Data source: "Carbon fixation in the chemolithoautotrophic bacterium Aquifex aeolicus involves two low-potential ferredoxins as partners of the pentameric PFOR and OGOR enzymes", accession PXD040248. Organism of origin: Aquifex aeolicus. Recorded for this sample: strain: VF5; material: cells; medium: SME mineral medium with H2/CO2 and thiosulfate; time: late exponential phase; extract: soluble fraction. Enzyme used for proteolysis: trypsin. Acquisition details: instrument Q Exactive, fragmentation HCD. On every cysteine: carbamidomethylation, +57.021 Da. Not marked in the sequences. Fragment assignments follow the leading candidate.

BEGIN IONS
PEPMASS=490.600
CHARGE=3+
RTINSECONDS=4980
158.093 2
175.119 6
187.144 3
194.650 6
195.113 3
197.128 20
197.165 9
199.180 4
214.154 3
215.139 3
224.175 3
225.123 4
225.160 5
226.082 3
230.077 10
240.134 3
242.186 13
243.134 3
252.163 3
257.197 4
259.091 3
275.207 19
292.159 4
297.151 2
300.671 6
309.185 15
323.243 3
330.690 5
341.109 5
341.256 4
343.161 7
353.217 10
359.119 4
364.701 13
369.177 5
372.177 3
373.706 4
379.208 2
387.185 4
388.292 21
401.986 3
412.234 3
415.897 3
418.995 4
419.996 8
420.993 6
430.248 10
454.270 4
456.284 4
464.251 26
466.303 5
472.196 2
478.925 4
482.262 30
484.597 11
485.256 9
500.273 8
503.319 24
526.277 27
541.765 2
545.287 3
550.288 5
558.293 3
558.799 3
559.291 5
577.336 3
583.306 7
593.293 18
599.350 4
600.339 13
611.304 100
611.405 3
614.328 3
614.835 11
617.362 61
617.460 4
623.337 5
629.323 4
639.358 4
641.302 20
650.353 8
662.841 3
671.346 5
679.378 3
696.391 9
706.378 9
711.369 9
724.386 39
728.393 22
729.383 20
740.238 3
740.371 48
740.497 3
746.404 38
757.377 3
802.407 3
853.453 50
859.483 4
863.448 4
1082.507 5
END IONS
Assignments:
| m/z | ion |
|---|---|
| 611.304 | b5 |
| 617.362 | y5 |
| 724.386 | b6 |
| 746.404 | y6 |
| 482.262 | b4 |
| 464.251 | b4-H2O |
| 503.319 | y4 |
| 728.393 | y6-H2O |
| 388.292 | y3 |
| 197.128 | a2 |
| 729.383 | y6-NH3 |
| 275.207 | y2 |
| 593.293 | b5-H2O |
| 309.185 | y5++ |
| 600.339 | y5-NH3 |
| 364.701 | y6-H2O++ |
| 242.186 | int(IK) |
| 484.597 | precursor-H2O+++ |
| 353.217 | b3 |
| 230.077 | int(ND) |
| 430.248 | y7++ |
| 696.391 | a6 |
| 706.378 | b6-H2O |
| 500.273 | int(IKEE) |
| 583.306 | a5 |
| 343.161 | int(NDL) |
| 300.671 | y5-NH3++ |
| 194.650 | y3++ |
| 559.291 | y9++ |
| 369.177 | int(KEE-H2O) |
| 1082.507 | b9 |
| 623.337 | y10++ |
| 550.288 | y9-H2O++ |
| 341.109 | int(END-H2O) |
| 859.483 | y7 |
| 373.706 | y6++ |
| 257.197 | y2-H2O |
| 387.185 | int(KEE) |
| 599.350 | y5-H2O |
| 359.119 | int(END) |
| 225.123 | b2 |
| 252.163 | y4++ |
| 415.897 | y10+++ |
| 259.091 | int(EE) |
| 215.139 | int(EL-CO) |
| 243.134 | int(EL) |
| 614.328 | y10-H2O++ |
| 372.177 | int(EEL) |
| 297.151 | b5-H2O++ |
Sequence: (pyro)-QIKEELENDLKK (confidence 99%)
PTMs: cyclisation to pyroglutamate on the N-terminus | Elemental formula: C64H108N16O23 | Monoisotopic mass: 1468.7773 Da | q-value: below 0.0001 | Protein: Valine--tRNA ligase (valS, O67411) | Neutral mass: 1468.778 Da | Stretches of unproven order: Q1-I2